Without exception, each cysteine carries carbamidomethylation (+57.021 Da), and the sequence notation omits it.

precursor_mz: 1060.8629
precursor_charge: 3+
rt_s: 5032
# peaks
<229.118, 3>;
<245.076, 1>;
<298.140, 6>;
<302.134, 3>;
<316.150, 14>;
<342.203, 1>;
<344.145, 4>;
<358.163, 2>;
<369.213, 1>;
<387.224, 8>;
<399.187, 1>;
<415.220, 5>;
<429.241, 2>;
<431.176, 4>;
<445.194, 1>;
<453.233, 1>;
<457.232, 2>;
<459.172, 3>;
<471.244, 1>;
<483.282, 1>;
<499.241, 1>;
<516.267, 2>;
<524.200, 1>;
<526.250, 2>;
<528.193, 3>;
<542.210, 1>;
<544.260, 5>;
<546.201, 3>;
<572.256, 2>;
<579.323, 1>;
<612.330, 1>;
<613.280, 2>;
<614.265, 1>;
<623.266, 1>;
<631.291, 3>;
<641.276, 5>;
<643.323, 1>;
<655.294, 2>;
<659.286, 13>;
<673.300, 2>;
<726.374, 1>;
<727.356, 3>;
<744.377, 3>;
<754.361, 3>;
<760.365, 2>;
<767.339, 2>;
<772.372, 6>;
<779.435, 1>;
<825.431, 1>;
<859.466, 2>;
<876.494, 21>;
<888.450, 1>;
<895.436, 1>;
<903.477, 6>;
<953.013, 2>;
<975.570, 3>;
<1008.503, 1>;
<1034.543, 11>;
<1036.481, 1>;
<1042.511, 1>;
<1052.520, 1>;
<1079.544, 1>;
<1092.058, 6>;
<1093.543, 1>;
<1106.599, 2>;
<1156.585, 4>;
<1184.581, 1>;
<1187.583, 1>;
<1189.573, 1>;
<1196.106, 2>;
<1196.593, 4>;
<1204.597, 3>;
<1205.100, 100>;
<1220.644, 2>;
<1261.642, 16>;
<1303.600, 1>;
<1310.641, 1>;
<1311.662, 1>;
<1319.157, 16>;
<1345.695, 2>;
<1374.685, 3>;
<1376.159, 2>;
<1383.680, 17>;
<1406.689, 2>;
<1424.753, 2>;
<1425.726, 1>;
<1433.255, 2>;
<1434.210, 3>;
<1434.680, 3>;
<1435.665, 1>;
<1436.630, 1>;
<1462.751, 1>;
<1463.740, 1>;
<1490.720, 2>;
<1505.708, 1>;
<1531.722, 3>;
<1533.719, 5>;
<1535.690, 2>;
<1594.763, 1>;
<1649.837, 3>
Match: LSDVEDLPEDYVRPQGFNMVPSILQYR - very high
Modified residues: none
Monoisotopic mass: 3179.5598 Da
Explained intensity: 79%
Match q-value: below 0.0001
Measured neutral mass: 3179.567 Da
Order not fixed by the main ion series: L1-S2, P14-Q15, G16-F17, S22-I23, L24-R27
Identified fragments: y4 (579.32) | y6 (779.44) | y7 (876.49) | y8 (975.57) | y9 (1106.60) | y10 (1220.64) | y12 (1424.75) | y14 (1649.84) | y14^2 (825.43) | y15^2 (903.48) | y16^2 (953.01) | y17^2 (1034.54) | y18^2 (1092.06) | y19^2 (1156.59) | y20^2 (1205.10) | y21^2 (1261.64) | y22^2 (1319.16) | y23^2 (1383.68) | y25^2 (1490.72) | b3 (316.15) | b4 (415.22) | b5 (544.26) | b6 (659.29) | b7 (772.37) | b13 (1531.72) | y7-NH3 (859.47) | y20-H2O^2 (1196.11) | y20-NH3^2 (1196.59) | y22-NH3^2 (1310.64) | y23-H2O^2 (1374.69) | b3-H2O (298.14) | b5-H2O (526.25) | b6-H2O (641.28) | b7-H2O (754.36) | a4 (387.22) | a5 (516.27) | a6 (631.29) | a7 (744.38) | int VE (229.12) | int ED (245.08) | int SDV (302.13) | int DVE (344.15) | int EDL (358.16) | int SDVE (431.18) | int VEDL (457.23) | int DVED (459.17) | int PEDYVR (760.37)

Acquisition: Taxonomy: Nasonia vitripennis. The protein sample was treated with trypsin for digestion. The mass spectrometer used for acquisition was Q Exactive HF.